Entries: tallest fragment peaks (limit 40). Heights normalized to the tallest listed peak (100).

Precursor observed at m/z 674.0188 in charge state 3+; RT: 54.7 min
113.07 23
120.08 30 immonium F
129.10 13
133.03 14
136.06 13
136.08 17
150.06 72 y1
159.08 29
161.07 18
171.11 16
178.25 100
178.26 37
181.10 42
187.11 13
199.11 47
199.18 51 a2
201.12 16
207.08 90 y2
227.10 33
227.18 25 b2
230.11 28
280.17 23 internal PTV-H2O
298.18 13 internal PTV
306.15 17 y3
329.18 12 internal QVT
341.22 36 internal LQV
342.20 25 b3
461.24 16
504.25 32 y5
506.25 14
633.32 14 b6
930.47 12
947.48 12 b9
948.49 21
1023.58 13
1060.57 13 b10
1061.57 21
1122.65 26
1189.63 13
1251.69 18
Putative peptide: LLDFGSLSNLQVTQPTVGM (prob. 99%)
Precursor mass error: -0.1 ppm
Backbone bonds with an ion: 9 of 18
Protein: Small ribosomal subunit protein eS17 (RPS17, P08708)
Species: Homo sapiens
Observed mass: 2019.035 Da
Residues whose order the peaks leave open: F4-S6, L7-N9, Q11-Q14, P15-T16

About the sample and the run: The sample was sourced from Homo sapiens. The study examines how ACAD10 and ACAD11 metabolize 4-hydroxy fatty acids and how ACAD10 is internally cleaved during maturation. This dataset contains proteomic analysis of HA-tagged ACAD10 pulled down from HepG2 cells, used to map the internal cleavage site of ACAD10 by searching with trypsin or GluC (semi-specific) digestion settings. Sample conditions: material: cell lysate affinity pull-down; extract: anti-HA pull-down. Proteins were cut into peptides with trypsin. Acquired on Orbitrap Fusion Lumos with HCD.